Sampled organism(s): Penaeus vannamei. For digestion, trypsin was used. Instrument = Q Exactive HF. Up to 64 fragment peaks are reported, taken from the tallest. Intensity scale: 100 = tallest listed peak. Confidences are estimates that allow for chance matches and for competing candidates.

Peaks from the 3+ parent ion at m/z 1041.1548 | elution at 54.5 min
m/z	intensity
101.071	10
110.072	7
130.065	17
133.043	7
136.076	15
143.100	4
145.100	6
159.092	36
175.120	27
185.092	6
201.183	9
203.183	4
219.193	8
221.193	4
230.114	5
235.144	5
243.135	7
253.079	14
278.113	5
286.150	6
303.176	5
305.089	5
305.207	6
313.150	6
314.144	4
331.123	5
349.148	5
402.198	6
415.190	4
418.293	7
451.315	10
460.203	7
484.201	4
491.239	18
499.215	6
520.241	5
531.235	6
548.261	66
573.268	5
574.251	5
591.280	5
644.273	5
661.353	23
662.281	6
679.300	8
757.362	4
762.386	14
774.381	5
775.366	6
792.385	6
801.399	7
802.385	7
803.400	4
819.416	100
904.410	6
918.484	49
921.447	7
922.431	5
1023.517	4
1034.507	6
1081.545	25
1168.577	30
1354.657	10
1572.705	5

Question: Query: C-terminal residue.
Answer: Arginine (R)

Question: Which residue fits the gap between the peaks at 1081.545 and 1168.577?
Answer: The gap amounts to 87.032; the matching residue is serine (S) at residue mass 87.032.

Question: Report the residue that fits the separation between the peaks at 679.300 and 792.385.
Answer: Between the peaks lies a gap of 113.085, matching leucine or isoleucine (L/I), for which the residue mass is 113.084.

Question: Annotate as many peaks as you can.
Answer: immonium Q (101.07), immonium C(cam) (133.04), immonium Y (136.08), immonium W (159.09), y1 (175.12), b2-H2O (185.09), internal TQ (230.11), internal LE (243.14), internal NY (278.11), y2-NH3 (286.15), y2 (303.18), internal SGC(cam) (305.09), b3-H2O (313.15), internal QAN (314.14), internal TND (331.12), internal ANY (349.15), b4 (402.20), internal TQAN (415.19), y4 (491.24), b5-NH3 (499.22), internal NYLE (520.24), y5-NH3 (531.24), y5 (548.26), y6 (661.35), b6-NH3 (662.28), b6 (679.30), y7 (762.39), b7-H2O (774.38), b7-NH3 (775.37), b7 (792.39), y8-H2O (801.40), y8-NH3 (802.39), y8 (819.42), b8-NH3 (904.41), y9 (918.48), b8 (921.45), b9 (1034.51), y10 (1081.55), y11 (1168.58), y12 (1354.66)

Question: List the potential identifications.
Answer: TTQANYLEIVTNDSGC(cam)WSYVGTIGGMQR (99%)